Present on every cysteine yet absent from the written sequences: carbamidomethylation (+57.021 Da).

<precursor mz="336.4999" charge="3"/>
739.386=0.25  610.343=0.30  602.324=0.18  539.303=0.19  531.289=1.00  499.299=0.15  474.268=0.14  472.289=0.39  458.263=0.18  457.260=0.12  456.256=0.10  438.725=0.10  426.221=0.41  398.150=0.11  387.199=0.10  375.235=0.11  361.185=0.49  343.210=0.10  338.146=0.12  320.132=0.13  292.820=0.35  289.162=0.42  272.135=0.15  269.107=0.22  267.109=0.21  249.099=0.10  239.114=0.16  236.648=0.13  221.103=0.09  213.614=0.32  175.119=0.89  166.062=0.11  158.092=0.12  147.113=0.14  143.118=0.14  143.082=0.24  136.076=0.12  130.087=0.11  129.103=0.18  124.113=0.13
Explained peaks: 175.119 y1+ | 289.162 y2+ | 426.221 y3+ | 213.614 y3++ | 539.303 y4+ | 610.343 y5+ | 739.386 y6+ | 438.725 y7++ | 292.820 y7+++ | 269.107 b2+ | 398.150 b3+ | 158.092 y1-NH3+ | 272.135 y2-NH3+ | 239.114 internal HE-CO | 249.099 internal HE-H2O | 267.109 internal HE | 338.146 internal HEA
Best match: MHEALHNR, 0.99
Mods: none | Matched intensity: 49% | Bond coverage: 7 of 7 | Neutral mass: 1006.478 Da | Peptide ends: one end was not made by the enzyme

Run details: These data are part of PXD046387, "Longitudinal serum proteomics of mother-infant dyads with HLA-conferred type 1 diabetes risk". This one is from Homo sapiens. Experimental condition: material: cord blood serum; clinical group: HLA-conferred type 1 diabetes risk; time: birth. Enzyme used for proteolysis: trypsin. The instrument was Q Exactive HF, and the fragmentation method was HCD.